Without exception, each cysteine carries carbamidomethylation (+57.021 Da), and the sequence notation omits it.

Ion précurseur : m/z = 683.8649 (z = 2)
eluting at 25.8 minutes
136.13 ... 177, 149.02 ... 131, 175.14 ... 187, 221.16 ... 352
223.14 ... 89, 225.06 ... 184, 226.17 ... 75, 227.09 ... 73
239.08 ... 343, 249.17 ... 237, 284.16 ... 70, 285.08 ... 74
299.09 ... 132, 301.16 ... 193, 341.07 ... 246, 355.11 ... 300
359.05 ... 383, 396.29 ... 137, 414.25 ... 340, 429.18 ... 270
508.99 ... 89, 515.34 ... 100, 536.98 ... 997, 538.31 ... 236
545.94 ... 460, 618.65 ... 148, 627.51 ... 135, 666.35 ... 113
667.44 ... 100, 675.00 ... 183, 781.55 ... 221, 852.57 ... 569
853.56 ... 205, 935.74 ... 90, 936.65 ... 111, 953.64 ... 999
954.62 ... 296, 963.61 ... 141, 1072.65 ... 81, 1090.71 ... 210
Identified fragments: 136.13: Imm-Y, 175.14: y1, 249.17: a2, 396.29: b3-H2O, 414.25: b3, 515.34: b4, 536.98: y9-H2O++, 538.31: y4, 545.94: y9++, 618.65: y10-H2O++, 627.51: y10++, 667.44: y5, 675.00: p-H2O++, 781.55: y6, 852.57: y7, 853.56: y7 isotope, 936.65: y8-NH3, 953.64: y8, 954.62: y8 isotope, 1072.65: y9-H2O, 1090.71: y9
Putative IDs:
  LYHTANEHLLR	high
Modifications: none
Molecular formula: C61H95N19O17
Theoretical neutral mass: 1365.7153 Da
Mass error: -0.1 ppm
Explained intensity: 65%
Cleavages seen: 8 of 10
Source protein: FAD-binding PCMH-type domain-containing protein (FOXG_09791, A0A0J9VE01)
Measured neutral mass: 1365.715 Da
Order not fixed by the main ion series: H8-L10

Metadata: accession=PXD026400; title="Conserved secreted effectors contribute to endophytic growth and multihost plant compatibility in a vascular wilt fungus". The sample material stems from Fusarium oxysporum f. sp. lycopersici 4287. Peptides were produced with trypsin as the protease. The measurements were made on LTQ Orbitrap Elite. Low-resolution MS/MS; allow 0.5 m/z on fragment masses.